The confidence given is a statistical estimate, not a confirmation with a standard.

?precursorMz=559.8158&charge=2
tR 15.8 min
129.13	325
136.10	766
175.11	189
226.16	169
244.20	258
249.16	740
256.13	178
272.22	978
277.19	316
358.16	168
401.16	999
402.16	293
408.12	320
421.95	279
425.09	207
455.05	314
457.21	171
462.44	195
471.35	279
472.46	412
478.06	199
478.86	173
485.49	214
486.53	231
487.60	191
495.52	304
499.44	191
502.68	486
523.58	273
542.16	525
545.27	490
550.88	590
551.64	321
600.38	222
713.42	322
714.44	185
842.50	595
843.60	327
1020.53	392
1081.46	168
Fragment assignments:
y1-H2O: 129.13
y2-H2O: 226.16
y2: 244.20
a2: 249.16
b2: 277.19
y3: 358.16
y7 2+: 421.95
parent-H2O 2+: 550.88
y5: 600.38
y6: 713.42
y6 M+1: 714.44
y7: 842.50
y7 M+1: 843.60
Candidate: YLEINKNPK [firm, 99%]
Modified residues: none | Elemental formula: C51H83N13O15 | Error: +3.5 ppm | Matched intensity: 32% | Bonds covered: 5 of 8 | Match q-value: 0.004 | Measured neutral mass: 1117.617 Da | Peptide ends: one end was not made by the enzyme

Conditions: Sample from Sus scrofa domesticus. Conditions of this sample: strain: Duroc; material: seminal plasma extracellular vesicles; method: nano-LC C18, Orbitrap Fusion Lumos, positive mode, data-dependent acquisition. Digestion was done with trypsin. Fragmented by HCD. Low-resolution MS/MS; allow 0.5 m/z on fragment masses.